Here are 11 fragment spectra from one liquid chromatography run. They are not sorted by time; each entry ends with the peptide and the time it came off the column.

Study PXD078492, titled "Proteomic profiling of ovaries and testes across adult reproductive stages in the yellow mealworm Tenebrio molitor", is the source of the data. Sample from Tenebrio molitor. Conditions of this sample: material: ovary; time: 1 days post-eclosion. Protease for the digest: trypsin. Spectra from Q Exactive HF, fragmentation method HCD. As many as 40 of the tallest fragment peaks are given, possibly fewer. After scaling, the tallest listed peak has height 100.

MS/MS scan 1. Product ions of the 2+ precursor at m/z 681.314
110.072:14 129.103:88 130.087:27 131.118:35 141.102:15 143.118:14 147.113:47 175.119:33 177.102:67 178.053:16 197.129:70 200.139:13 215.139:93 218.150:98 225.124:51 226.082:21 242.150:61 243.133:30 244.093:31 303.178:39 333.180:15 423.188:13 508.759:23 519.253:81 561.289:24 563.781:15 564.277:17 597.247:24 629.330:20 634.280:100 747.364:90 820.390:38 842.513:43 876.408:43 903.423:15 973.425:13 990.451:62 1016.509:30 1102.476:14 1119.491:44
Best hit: ELENELDSEQR
Probability: 0.99
Peaks accounted for:
110.072 14 n/a
129.103 88 n/a
130.087 27 n/a
131.118 35 n/a
141.102 15 n/a
143.118 14 n/a
147.113 47 n/a
175.119 33 y1
177.102 67 n/a
178.053 16 n/a
197.129 70 n/a
200.139 13 n/a
215.139 93 a2
218.150 98 n/a
225.124 51 b2-H2O
226.082 21 internal-EN-H2O
242.150 61 n/a
243.133 30 b2
244.093 31 internal-EN
303.178 39 y2
333.180 15 n/a
423.188 13 n/a
508.759 23 n/a
519.253 81 y4
561.289 24 n/a
563.781 15 n/a
564.277 17 n/a
597.247 24 b5-H2O
629.330 20 n/a
634.280 100 y5
747.364 90 y6
820.390 38 n/a
842.513 43 n/a
876.408 43 y7
903.423 15 n/a
973.425 13 y8-NH3
990.451 62 y8
1016.509 30 n/a
1102.476 14 y9-NH3
1119.491 44 y9
RT (min): 42.0

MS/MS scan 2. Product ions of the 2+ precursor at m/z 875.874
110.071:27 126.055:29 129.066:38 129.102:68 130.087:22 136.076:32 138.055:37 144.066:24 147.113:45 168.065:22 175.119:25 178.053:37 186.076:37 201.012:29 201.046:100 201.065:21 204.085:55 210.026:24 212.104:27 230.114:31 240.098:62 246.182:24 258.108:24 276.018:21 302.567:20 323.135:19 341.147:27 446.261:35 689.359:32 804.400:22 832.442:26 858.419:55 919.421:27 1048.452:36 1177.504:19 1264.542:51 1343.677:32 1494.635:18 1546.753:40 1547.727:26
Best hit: EQTQSEEDDGWAEVK
Probability: 0.99
Peaks accounted for:
110.071 27 n/a
126.055 29 n/a
129.066 38 n/a
129.102 68 y1-H2O
130.087 22 y1-NH3
136.076 32 n/a
138.055 37 n/a
144.066 24 n/a
147.113 45 y1
168.065 22 n/a
175.119 25 n/a
178.053 37 n/a
186.076 37 n/a
201.012 29 n/a
201.046 100 n/a
201.065 21 n/a
204.085 55 n/a
210.026 24 n/a
212.104 27 n/a
230.114 31 a2
240.098 62 b2-H2O
246.182 24 y2
258.108 24 b2
276.018 21 n/a
302.567 20 n/a
323.135 19 n/a
341.147 27 b3-H2O
446.261 35 y4
689.359 32 y6
804.400 22 y7
832.442 26 n/a
858.419 55 n/a
919.421 27 y8
1048.452 36 y9
1177.504 19 y10
1264.542 51 y11
1343.677 32 n/a
1494.635 18 n/a
1546.753 40 n/a
1547.727 26 n/a
RT (min): 52.3

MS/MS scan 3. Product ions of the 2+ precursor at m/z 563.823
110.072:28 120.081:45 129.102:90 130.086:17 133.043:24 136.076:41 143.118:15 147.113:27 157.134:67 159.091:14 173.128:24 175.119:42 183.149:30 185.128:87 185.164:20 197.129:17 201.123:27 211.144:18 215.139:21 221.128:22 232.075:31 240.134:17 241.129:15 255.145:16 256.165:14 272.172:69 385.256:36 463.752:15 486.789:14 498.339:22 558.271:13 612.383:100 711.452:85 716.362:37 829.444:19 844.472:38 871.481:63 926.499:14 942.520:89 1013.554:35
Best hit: LAAC(cam)VNIIPR
Probability: 0.99
Peaks accounted for:
110.072 28 n/a
120.081 45 n/a
129.102 90 n/a
130.086 17 n/a
133.043 24 immonium C(cam)
136.076 41 n/a
143.118 15 n/a
147.113 27 n/a
157.134 67 a2
159.091 14 n/a
173.128 24 n/a
175.119 42 y1
183.149 30 internal-IP-CO
185.128 87 b2
185.164 20 n/a
197.129 17 n/a
201.123 27 n/a
211.144 18 internal-IP
215.139 21 n/a
221.128 22 n/a
232.075 31 internal-AC(cam)
240.134 17 n/a
241.129 15 n/a
255.145 16 y2-NH3
256.165 14 b3
272.172 69 y2
385.256 36 y3
463.752 15 n/a
486.789 14 n/a
498.339 22 y4
558.271 13 n/a
612.383 100 y5
711.452 85 y6
716.362 37 n/a
829.444 19 n/a
844.472 38 n/a
871.481 63 y7
926.499 14 n/a
942.520 89 y8
1013.554 35 y9
RT (min): 73.7

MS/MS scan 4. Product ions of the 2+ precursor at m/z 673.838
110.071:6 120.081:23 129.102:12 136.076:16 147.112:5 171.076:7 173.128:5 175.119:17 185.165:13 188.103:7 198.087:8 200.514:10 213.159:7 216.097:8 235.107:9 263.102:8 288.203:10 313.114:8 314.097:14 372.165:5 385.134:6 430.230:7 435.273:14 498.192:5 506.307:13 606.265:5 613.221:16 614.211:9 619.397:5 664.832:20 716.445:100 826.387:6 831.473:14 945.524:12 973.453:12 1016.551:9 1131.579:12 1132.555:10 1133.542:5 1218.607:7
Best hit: QSDANDPLAFLR
Probability: 0.99
Peaks accounted for:
110.071 6 n/a
120.081 23 immonium F
129.102 12 n/a
136.076 16 n/a
147.112 5 n/a
171.076 7 n/a
173.128 5 n/a
175.119 17 y1
185.165 13 n/a
188.103 7 a2
198.087 8 b2-H2O
200.514 10 n/a
213.159 7 n/a
216.097 8 b2
235.107 9 n/a
263.102 8 n/a
288.203 10 y2
313.114 8 b3-H2O
314.097 14 b3-NH3
372.165 5 n/a
385.134 6 b4-NH3
430.230 7 n/a
435.273 14 y3
498.192 5 b5-H2O
506.307 13 y4
606.265 5 n/a
613.221 16 b6-H2O
614.211 9 b6-NH3
619.397 5 y5
664.832 20 precursor-H2O^2+
716.445 100 y6
826.387 6 n/a
831.473 14 y7
945.524 12 y8
973.453 12 n/a
1016.551 9 y9
1131.579 12 y10
1132.555 10 n/a
1133.542 5 n/a
1218.607 7 y11
RT (min): 99.4

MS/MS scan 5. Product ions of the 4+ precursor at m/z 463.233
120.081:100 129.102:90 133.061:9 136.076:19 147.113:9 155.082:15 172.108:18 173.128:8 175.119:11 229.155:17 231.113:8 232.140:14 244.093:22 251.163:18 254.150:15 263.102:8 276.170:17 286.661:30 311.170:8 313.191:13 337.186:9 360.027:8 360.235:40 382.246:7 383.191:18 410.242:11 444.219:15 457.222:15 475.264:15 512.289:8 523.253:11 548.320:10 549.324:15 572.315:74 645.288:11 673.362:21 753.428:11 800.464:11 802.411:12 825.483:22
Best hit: FKPGVEFDQETPDGRK
Probability: 0.99
Peaks accounted for:
120.081 100 immonium F
129.102 90 y1-H2O
133.061 9 n/a
136.076 19 n/a
147.113 9 y1
155.082 15 internal-PG
172.108 18 y3-NH3^2+
173.128 8 n/a
175.119 11 n/a
229.155 17 n/a
231.113 8 n/a
232.140 14 n/a
244.093 22 internal-DQ
251.163 18 n/a
254.150 15 internal-PGV
263.102 8 internal-FD
276.170 17 b2
286.661 30 y5^2+
311.170 8 n/a
313.191 13 n/a
337.186 9 y6^2+
360.027 8 n/a
360.235 40 y3
382.246 7 internal-KPGV
383.191 18 internal-PGVE
410.242 11 n/a
444.219 15 n/a
457.222 15 y8-NH3^2+
475.264 15 y4
512.289 8 b5-NH3
523.253 11 y9^2+
548.320 10 n/a
549.324 15 n/a
572.315 74 y5
645.288 11 internal-PGVEFD
673.362 21 y6
753.428 11 n/a
800.464 11 n/a
802.411 12 y7
825.483 22 n/a
RT (min): 47.5

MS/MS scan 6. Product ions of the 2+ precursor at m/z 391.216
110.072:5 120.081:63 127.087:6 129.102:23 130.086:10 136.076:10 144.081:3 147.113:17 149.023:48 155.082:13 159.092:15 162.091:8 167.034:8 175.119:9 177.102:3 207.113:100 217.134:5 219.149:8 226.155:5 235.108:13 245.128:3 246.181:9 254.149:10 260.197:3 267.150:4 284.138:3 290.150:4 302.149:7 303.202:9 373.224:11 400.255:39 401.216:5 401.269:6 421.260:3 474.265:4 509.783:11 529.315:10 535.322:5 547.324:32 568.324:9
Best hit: SFFPGVK
Probability: 0.99
Peaks accounted for:
110.072 5 n/a
120.081 63 immonium F
127.087 6 internal-PG-CO
129.102 23 y1-H2O
130.086 10 y1-NH3
136.076 10 n/a
144.081 3 n/a
147.113 17 y1
149.023 48 n/a
155.082 13 internal-PG
159.092 15 n/a
162.091 8 n/a
167.034 8 n/a
175.119 9 n/a
177.102 3 n/a
207.113 100 a2
217.134 5 internal-FP-CO
219.149 8 n/a
226.155 5 n/a
235.108 13 b2
245.128 3 internal-FP
246.181 9 y2
254.149 10 internal-PGV
260.197 3 n/a
267.150 4 n/a
284.138 3 n/a
290.150 4 n/a
302.149 7 internal-FPG
303.202 9 y3
373.224 11 n/a
400.255 39 y4
401.216 5 internal-FPGV
401.269 6 n/a
421.260 3 n/a
474.265 4 n/a
509.783 11 n/a
529.315 10 n/a
535.322 5 n/a
547.324 32 y5
568.324 9 n/a
RT (min): 59.6

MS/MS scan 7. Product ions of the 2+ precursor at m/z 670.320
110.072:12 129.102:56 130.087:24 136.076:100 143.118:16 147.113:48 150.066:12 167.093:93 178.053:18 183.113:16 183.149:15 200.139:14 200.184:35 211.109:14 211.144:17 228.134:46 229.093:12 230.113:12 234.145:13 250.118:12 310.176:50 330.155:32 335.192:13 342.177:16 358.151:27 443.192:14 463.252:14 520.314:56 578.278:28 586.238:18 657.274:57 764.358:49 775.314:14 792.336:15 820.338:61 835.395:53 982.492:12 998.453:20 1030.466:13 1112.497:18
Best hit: LNNYAWDQTSK
Probability: 0.99
Peaks accounted for:
110.072 12 n/a
129.102 56 y1-H2O
130.087 24 y1-NH3
136.076 100 immonium Y
143.118 16 n/a
147.113 48 y1
150.066 12 n/a
167.093 93 n/a
178.053 18 n/a
183.113 16 n/a
183.149 15 n/a
200.139 14 a2
200.184 35 n/a
211.109 14 b2-NH3
211.144 17 n/a
228.134 46 b2
229.093 12 internal-NN
230.113 12 internal-QT
234.145 13 y2
250.118 12 n/a
310.176 50 n/a
330.155 32 n/a
335.192 13 y3
342.177 16 b3
358.151 27 n/a
443.192 14 n/a
463.252 14 y4
520.314 56 n/a
578.278 28 y5
586.238 18 n/a
657.274 57 n/a
764.358 49 y6
775.314 14 n/a
792.336 15 n/a
820.338 61 n/a
835.395 53 y7
982.492 12 n/a
998.453 20 y8
1030.466 13 n/a
1112.497 18 y9
RT (min): 48.4

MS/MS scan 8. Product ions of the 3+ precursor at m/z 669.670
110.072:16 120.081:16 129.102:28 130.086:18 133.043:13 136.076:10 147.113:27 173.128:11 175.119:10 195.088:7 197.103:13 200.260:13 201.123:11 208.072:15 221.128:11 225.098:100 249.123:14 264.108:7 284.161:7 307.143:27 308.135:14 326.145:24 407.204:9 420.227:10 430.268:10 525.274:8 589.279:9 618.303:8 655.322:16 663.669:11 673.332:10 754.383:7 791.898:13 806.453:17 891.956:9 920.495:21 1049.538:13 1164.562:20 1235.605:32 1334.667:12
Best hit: SHTVTFVADENGYRPSVK
Probability: 0.99
Peaks accounted for:
110.072 16 immonium H
120.081 16 immonium F
129.102 28 y1-H2O
130.086 18 y1-NH3
133.043 13 n/a
136.076 10 immonium Y
147.113 27 y1
173.128 11 internal-TV-CO
175.119 10 n/a
195.088 7 n/a
197.103 13 a2
200.260 13 n/a
201.123 11 internal-TV
208.072 15 n/a
221.128 11 internal-TF-CO
225.098 100 b2
249.123 14 internal-TF
264.108 7 n/a
284.161 7 internal-PSV
307.143 27 n/a
308.135 14 b3-H2O
326.145 24 b3
407.204 9 b4-H2O
420.227 10 n/a
430.268 10 y4
525.274 8 y9^2+
589.279 9 n/a
618.303 8 y11^2+
655.322 16 b6-H2O
663.669 11 precursor-H2O^3+
673.332 10 b6
754.383 7 b7-H2O
791.898 13 y14^2+
806.453 17 y7
891.956 9 y16^2+
920.495 21 y8
1049.538 13 y9
1164.562 20 y10
1235.605 32 y11
1334.667 12 y12
RT (min): 55.1

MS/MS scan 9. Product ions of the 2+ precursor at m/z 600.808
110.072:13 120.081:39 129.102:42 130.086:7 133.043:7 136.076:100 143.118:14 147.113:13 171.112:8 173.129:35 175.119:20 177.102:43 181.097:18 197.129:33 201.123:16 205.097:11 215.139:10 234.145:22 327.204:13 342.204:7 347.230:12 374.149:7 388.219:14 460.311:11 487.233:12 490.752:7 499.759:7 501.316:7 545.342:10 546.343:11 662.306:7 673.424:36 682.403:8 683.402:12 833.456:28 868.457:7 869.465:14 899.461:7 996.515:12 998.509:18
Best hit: GFYC(cam)GGVLISK
Probability: 0.99
Peaks accounted for:
110.072 13 n/a
120.081 39 immonium F
129.102 42 y1-H2O
130.086 7 y1-NH3
133.043 7 immonium C(cam)
136.076 100 immonium Y
143.118 14 n/a
147.113 13 y1
171.112 8 n/a
173.129 35 internal-IS-CO
175.119 20 n/a
177.102 43 a2
181.097 18 n/a
197.129 33 n/a
201.123 16 internal-IS
205.097 11 b2
215.139 10 n/a
234.145 22 y2
327.204 13 internal-GGVL
342.204 7 n/a
347.230 12 y3
374.149 7 internal-C(cam)GGV
388.219 14 n/a
460.311 11 y4
487.233 12 n/a
490.752 7 n/a
499.759 7 n/a
501.316 7 n/a
545.342 10 n/a
546.343 11 n/a
662.306 7 n/a
673.424 36 y7
682.403 8 n/a
683.402 12 n/a
833.456 28 y8
868.457 7 n/a
869.465 14 n/a
899.461 7 n/a
996.515 12 y9
998.509 18 n/a
RT (min): 73.7

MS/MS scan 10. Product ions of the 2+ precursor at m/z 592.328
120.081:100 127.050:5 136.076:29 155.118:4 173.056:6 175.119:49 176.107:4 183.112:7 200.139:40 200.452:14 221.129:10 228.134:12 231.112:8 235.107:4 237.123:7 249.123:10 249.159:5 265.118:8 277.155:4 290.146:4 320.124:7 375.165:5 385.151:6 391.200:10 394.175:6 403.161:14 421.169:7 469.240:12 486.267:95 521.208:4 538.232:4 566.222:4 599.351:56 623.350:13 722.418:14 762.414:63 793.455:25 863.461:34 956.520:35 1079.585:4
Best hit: NLYAVSYVVR
Probability: 0.99
Peaks accounted for:
120.081 100 n/a
127.050 5 n/a
136.076 29 immonium Y
155.118 4 n/a
173.056 6 n/a
175.119 49 y1
176.107 4 n/a
183.112 7 n/a
200.139 40 a2
200.452 14 n/a
221.129 10 n/a
228.134 12 b2
231.112 8 n/a
235.107 4 n/a
237.123 7 n/a
249.123 10 n/a
249.159 5 n/a
265.118 8 n/a
277.155 4 n/a
290.146 4 n/a
320.124 7 n/a
375.165 5 n/a
385.151 6 n/a
391.200 10 b3
394.175 6 n/a
403.161 14 n/a
421.169 7 n/a
469.240 12 n/a
486.267 95 n/a
521.208 4 n/a
538.232 4 n/a
566.222 4 n/a
599.351 56 n/a
623.350 13 y5
722.418 14 y6
762.414 63 n/a
793.455 25 y7
863.461 34 n/a
956.520 35 y8
1079.585 4 n/a
Likely co-fragmented peptide: GDFTYLPVDR (2+), giving 173.056 [b2], 290.146 [y2], 320.124 [b3], 421.169 [b4], 486.267 [y4], 599.351 [y5], 762.414 [y6], 863.461 [y7]
RT (min): 78.9

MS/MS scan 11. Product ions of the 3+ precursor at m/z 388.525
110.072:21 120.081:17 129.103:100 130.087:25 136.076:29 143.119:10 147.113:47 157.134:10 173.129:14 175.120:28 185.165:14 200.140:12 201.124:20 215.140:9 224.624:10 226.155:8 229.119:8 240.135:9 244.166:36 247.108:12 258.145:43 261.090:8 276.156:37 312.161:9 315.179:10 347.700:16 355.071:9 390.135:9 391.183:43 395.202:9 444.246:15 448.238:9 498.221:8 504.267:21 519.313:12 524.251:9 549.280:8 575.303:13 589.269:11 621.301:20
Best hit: AKMEEAIDEK
Probability: 0.99
Peaks accounted for:
110.072 21 n/a
120.081 17 n/a
129.103 100 y1-H2O
130.087 25 y1-NH3
136.076 29 n/a
143.119 10 n/a
147.113 47 y1
157.134 10 n/a
173.129 14 n/a
175.120 28 n/a
185.165 14 n/a
200.140 12 b2
201.124 20 n/a
215.140 9 n/a
224.624 10 n/a
226.155 8 n/a
229.119 8 n/a
240.135 9 n/a
244.166 36 n/a
247.108 12 n/a
258.145 43 y2-H2O
261.090 8 n/a
276.156 37 y2
312.161 9 n/a
315.179 10 n/a
347.700 16 n/a
355.071 9 n/a
390.135 9 internal-MEE
391.183 43 y3
395.202 9 n/a
444.246 15 n/a
448.238 9 n/a
498.221 8 n/a
504.267 21 y4
519.313 12 n/a
524.251 9 n/a
549.280 8 n/a
575.303 13 y5
589.269 11 b5
621.301 20 n/a
RT (min): 13.0